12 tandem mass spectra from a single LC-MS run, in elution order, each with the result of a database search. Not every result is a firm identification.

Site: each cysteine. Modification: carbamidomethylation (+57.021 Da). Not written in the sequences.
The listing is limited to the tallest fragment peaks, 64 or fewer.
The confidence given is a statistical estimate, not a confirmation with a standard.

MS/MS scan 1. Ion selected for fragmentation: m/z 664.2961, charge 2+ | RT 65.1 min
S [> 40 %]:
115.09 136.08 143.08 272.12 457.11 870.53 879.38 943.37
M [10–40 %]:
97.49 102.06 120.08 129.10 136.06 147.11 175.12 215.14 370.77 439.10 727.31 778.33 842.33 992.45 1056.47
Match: AAELTDEEFM(+15.99)R
Chance of being right: 0.99
Modified residues: oxidation on M10
Chemical formula: C55H86N14O22S
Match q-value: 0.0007
What each peak is:
102.06	imm. E
115.09	a2
120.08	imm. F
143.08	b2
175.12	y1
215.14	internal LT
272.12	b3
727.31	y5
778.33	y6-CH4SO
842.33	y6
879.38	y7-CH4SO
943.37	y7
1056.47	y8

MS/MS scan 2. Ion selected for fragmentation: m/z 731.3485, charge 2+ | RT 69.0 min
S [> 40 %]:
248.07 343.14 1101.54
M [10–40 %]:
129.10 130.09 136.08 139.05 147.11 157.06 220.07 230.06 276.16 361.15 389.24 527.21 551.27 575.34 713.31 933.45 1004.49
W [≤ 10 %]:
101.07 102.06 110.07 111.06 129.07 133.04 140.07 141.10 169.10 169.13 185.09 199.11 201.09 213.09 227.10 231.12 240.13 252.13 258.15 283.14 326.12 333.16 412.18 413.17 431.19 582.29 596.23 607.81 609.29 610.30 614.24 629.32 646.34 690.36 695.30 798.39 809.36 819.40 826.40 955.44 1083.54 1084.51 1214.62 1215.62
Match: CSLPANEDSVLEK
Chance of being right: 0.99
Modified residues: only the fixed ones
Chemical formula: C60H100N16O24S
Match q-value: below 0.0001
What each peak is:
102.06	imm. E
129.10	y1-H2O
130.09	y1-NH3
133.04	a1
141.10	internal PA-CO
147.11	y1
169.10	internal PA
220.07	a2
230.06	b2-H2O
248.07	b2
258.15	y2-H2O
276.16	y2
283.14	internal PAN
333.16	a3
343.14	b3-H2O
361.15	b3
389.24	y3
412.18	internal PANE
527.21	internal PANED
551.27	y10^2+
575.34	y5
607.81	y11^2+
614.24	internal PANEDS
690.36	y6
819.40	y7
933.45	y8
1004.49	y9
1083.54	y10-H2O
1084.51	y10-NH3
1101.54	y10
1214.62	y11
1215.62	y11 iso1

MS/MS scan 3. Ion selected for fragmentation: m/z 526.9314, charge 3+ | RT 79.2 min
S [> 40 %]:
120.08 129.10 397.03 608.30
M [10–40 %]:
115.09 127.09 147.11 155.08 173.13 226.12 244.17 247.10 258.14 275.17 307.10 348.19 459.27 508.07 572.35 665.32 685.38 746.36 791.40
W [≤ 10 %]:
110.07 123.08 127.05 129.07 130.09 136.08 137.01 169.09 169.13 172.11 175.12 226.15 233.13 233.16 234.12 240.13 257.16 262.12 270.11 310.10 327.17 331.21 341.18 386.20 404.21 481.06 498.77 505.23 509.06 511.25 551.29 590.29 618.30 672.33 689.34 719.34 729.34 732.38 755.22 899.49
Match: KMNMLAGPQPYGGSK
Chance of being right: 0.99
Modified residues: none
Chemical formula: C68H111N19O20S2
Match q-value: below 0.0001
What each peak is:
129.10	y1-H2O
130.09	y1-NH3
136.08	imm. Y
147.11	y1
226.12	internal AGP
348.19	y4
505.23	b4
511.25	y5
590.29	y6-H2O
608.30	y6
618.30	b5
689.34	b6
719.34	y7-NH3
729.34	b7-NH3
746.36	b7

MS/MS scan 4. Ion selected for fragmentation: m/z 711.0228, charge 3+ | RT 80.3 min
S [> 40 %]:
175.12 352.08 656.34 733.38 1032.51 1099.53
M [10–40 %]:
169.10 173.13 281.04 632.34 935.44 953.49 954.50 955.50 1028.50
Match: LRGSGGGALGSDAPAMTSSPVSR
Chance of being right: 0.90
Modified residues: none
Chemical formula: C86H147N29O32S
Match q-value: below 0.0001
Taxon: Macaca mulatta
What each peak is:
169.10	internal AP
175.12	y1
632.34	y6
656.34	b8
733.38	y7
935.44	y9
1028.50	b12
1032.51	y10
1099.53	b13

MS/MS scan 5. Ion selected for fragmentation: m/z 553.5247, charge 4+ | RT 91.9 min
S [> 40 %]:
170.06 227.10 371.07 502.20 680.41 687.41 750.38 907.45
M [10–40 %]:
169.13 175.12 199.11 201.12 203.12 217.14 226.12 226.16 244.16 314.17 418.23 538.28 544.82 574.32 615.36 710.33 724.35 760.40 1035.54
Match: MPESGPLPETHKFGEGVSSPK
Chance of being right: 0.90
Modified residues: none
Chemical formula: C97H151N25O32S
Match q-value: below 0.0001
What each peak is:
199.11	internal PE-CO
226.16	y2-H2O
227.10	internal PE
244.16	y2
314.17	y3-NH3
418.23	y4
502.20	b5
538.28	y15^3+
574.32	y6
750.38	y14^2+
760.40	y8
907.45	y9
1035.54	y10

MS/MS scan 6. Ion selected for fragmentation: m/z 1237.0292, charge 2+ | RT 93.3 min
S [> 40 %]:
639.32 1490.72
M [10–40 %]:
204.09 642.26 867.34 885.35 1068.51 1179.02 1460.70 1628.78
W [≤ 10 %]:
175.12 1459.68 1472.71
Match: TAACHTSSS(+79.97)PPIDAASAEPYGFR
Chance of being right: 0.55
What each peak is:
175.12	y1
639.32	y5
642.26	b6
885.35	b9-H3PO4
1068.51	y10
1472.71	y14-H2O
1490.72	y14

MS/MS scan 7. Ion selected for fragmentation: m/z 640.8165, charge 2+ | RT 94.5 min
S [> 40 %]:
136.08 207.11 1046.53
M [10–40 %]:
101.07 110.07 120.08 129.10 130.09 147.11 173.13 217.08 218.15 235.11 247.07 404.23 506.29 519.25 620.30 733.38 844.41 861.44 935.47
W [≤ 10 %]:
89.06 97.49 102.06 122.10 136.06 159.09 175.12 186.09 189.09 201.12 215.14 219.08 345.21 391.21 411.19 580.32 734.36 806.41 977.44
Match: AYGQQLTDWAK
Chance of being right: 0.99
Modified residues: none
Chemical formula: C58H85N15O18
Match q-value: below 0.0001
Taxon: Macaca mulatta
What each peak is:
101.07	imm. Q
129.10	y1-H2O
130.09	y1-NH3
136.08	imm. Y
147.11	y1
159.09	imm. W
186.09	internal GQ
189.09	internal TD-CO
201.12	y2-NH3
207.11	a2
215.14	internal LT
217.08	internal TD
218.15	y2
235.11	b2
404.23	y3
519.25	y4
620.30	y5
733.38	y6
844.41	y7-NH3
861.44	y7
1046.53	y9

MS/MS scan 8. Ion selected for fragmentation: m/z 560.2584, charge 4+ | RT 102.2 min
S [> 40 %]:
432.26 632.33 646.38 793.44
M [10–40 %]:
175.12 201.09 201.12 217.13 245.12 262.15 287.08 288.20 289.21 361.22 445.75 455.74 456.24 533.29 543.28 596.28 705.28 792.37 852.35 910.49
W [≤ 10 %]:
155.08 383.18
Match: PKHVFSVDMTCGSCAEAVSR
Chance of being right: 0.90
Modified residues: only the fixed ones
Chemical formula: C92H148N28O31S3
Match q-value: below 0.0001
Taxon: Macaca mulatta
What each peak is:
175.12	y1
201.09	internal AE
245.12	y2-NH3
262.15	y2
361.22	y3
432.26	y4
455.74	b8^2+
456.24	b8^2+ iso1
543.28	y5-H2O
632.33	y6
792.37	y7
910.49	b8

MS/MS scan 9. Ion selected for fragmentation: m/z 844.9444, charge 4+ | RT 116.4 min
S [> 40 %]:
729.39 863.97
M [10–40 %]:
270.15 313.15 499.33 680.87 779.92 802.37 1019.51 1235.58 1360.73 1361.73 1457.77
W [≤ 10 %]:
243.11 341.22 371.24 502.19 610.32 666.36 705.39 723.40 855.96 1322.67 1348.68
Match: GSPAPTVLAEEATAGGQLPATPPGAAEGHLEKPVR
Chance of being right: 0.90
Modified residues: none
Chemical formula: C147H238N42O49
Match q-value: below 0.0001
What each peak is:
243.11	internal GGQ
270.15	internal APT
313.15	b4
371.24	y3
499.33	y4
610.32	b7
680.87	y13^2+
705.39	b8-H2O
723.40	b8
729.39	y14^2+
779.92	y15^2+
863.97	y17^2+
1360.73	y13
1457.77	y14

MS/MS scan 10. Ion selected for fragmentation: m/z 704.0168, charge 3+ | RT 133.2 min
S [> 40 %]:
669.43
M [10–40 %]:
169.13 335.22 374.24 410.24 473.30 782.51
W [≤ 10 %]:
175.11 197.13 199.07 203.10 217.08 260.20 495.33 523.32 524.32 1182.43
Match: TTGLDMSEYNSEIPVVNLK
Chance of being right: 0.90
Modified residues: none
Chemical formula: C91H148N22O33S
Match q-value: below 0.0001
What each peak is:
169.13	internal PV-CO
175.11	a2
197.13	internal PV
199.07	internal SE-H2O
203.10	b2
217.08	internal SE
260.20	y2
335.22	y6^2+
374.24	y3
410.24	internal PVVN
473.30	y4
523.32	internal PVVNL
669.43	y6
782.51	y7

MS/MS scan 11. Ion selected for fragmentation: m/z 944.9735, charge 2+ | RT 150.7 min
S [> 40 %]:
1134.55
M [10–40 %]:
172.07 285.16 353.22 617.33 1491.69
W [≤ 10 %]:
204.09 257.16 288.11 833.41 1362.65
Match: GNLLEDLPFGTDGTGNIR
Chance of being right: 0.90
Modified residues: none
Chemical formula: C81H129N23O29
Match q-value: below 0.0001
Taxon: Macaca mulatta
What each peak is:
172.07	b2
257.16	a3
285.16	b3
617.33	y6
833.41	y8
1134.55	y11
1362.65	y13
1491.69	y14

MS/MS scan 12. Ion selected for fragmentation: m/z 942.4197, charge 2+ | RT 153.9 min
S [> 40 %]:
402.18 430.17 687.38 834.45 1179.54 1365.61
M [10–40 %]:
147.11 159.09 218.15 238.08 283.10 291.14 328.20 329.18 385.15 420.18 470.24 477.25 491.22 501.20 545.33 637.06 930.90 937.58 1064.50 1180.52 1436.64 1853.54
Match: EGGGFAWDDDFPLMQAK
Chance of being right: 0.99
Modified residues: none
Chemical formula: C85H118N20O27S
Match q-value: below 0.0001
What each peak is:
147.11	y1
159.09	imm. W
218.15	y2
283.10	b4-H2O
328.20	y3-H2O
329.18	y3-NH3
430.17	b5-H2O
470.24	internal PLMQ
477.25	y4
501.20	b6-H2O
687.38	y6
834.45	y7
1064.50	y9
1179.54	y10
1365.61	y11
1436.64	y12

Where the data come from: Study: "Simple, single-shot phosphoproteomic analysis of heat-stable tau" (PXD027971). The study covers Macaca mulatta and Rattus norvegicus. Sample conditions: material: dorsolateral prefrontal cortex; time: 7 years of age; age group: young; extract: heat-stable fraction, total lysate (unenriched). The proteins had been digested by trypsin. The measurements were made on Q Exactive.